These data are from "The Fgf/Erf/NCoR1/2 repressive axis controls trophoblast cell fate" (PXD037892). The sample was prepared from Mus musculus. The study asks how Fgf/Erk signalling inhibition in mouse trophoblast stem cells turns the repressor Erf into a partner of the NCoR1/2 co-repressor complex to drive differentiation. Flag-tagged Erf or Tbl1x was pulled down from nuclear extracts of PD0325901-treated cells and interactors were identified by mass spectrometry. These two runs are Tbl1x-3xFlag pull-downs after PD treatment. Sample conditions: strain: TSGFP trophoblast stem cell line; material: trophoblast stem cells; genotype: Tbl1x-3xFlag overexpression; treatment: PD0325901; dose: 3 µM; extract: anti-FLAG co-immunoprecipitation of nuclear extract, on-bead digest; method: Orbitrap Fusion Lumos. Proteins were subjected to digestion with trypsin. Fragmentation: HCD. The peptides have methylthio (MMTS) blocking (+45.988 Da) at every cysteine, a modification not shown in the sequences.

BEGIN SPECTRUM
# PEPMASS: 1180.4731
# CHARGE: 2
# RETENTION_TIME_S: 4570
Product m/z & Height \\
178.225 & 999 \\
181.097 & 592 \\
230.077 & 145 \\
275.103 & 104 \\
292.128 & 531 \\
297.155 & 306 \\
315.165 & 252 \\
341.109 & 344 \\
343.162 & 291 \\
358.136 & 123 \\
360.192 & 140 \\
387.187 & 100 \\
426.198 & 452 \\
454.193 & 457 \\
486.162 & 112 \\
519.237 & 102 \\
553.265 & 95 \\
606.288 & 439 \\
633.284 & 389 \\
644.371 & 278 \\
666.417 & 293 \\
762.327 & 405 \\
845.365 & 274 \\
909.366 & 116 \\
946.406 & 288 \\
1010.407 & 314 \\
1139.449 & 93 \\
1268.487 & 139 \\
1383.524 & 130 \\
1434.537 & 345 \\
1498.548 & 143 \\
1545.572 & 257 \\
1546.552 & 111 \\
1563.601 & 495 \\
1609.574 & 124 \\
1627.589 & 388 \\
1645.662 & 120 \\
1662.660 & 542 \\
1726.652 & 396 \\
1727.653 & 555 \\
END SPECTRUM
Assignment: YQGDGIVEDDEETM(ox)ENNEEK
P(correct): 0.99
Competing matches: -
Modifications: oxidation on M14
Formula: C94H142N24O45S
Calculated mass: 2358.9282 Da
Mass error: +1.5 ppm
Explained intensity: 51%
Bond coverage: 12 of 19
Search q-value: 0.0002
Source protein: Bcl-2-associated transcription factor 1 (Bclaf1, Q8K019)
Residues: 891-910
Precursor neutral mass: 2358.932 Da
Stretches of unproven order: Y1-Q2, G3-I6, N17-K20
Fragment ions:
internal-GDG: 230.077
b2-NH3: 275.103
b2: 292.128
internal-GDGI: 343.162
internal-ENN: 358.136
y3-H2O: 387.187
y4: 519.237
y5: 633.284
y6: 762.327
b8-NH3: 845.365
y7: 909.366
y8-CH4SO: 946.406
y8: 1010.407
y9: 1139.449
y10: 1268.487
y11: 1383.524
b13-NH3: 1434.537
y12: 1498.548
y13-H2O: 1609.574
y13: 1627.589
y14-CH4SO: 1662.660
y14: 1726.652
b15: 1727.653